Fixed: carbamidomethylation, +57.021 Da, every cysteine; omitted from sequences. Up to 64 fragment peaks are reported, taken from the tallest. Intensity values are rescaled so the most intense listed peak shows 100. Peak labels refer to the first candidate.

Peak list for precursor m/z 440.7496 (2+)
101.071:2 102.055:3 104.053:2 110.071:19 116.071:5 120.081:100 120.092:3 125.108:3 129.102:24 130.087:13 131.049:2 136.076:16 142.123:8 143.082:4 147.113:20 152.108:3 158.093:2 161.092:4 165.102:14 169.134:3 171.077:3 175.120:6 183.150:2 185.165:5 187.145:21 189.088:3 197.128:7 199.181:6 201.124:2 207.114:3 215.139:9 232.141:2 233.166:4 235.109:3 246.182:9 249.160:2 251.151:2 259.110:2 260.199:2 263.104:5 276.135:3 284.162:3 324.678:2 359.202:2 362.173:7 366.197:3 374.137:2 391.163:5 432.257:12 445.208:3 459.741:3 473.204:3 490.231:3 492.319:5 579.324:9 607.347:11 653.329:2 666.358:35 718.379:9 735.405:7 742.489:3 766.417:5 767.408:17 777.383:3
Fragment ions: 175.12 = y1 +R, 232.14 = y2 +G, 432.26 = y4 +SL, 579.32 = y5 +F, 666.36 = y6 +S, 767.41 = y7 +T, 215.14 = b2 +LT, 158.09 = y1-NH3, 324.68 = y6-H2O 2+, 197.13 = b2-H2O, 284.16 = b3-H2O, 187.15 = a2, 161.09 = internal TS-CO, 171.08 = internal TS-H2O, 189.09 = internal TS, 201.12 = internal SL, 207.11 = internal SF-CO, 235.11 = internal SF, 120.08 = imm F
Plausible peptides:
* LTSFSLGR, 99%
Modified residues: none; Chemical formula: C39H65N11O12; Mass error: +3.7 ppm; Backbone bonds with an ion: 6 of 7; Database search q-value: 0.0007; Neutral mass: 879.485 Da; Order not fixed by the main ion series: S5-L6
Probably co-isolated: FQDFVVK (2+), giving 147.11 = y1, 246.18 = y2, 276.14 = b2, 391.16 = b3, 492.32 = y4, 607.35 = y5, 735.41 = y6

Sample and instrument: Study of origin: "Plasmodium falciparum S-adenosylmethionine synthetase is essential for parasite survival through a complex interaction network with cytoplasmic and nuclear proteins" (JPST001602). Recorded for this sample: organism: Plasmodium falciparum; strain: NF54; extract: streptavidin pull-down of biotinylated proteins; method: nanoLC-MS/MS Orbitrap Exploris 480 DDA positive mode. The digestion used trypsin. Fragmentation | HCD.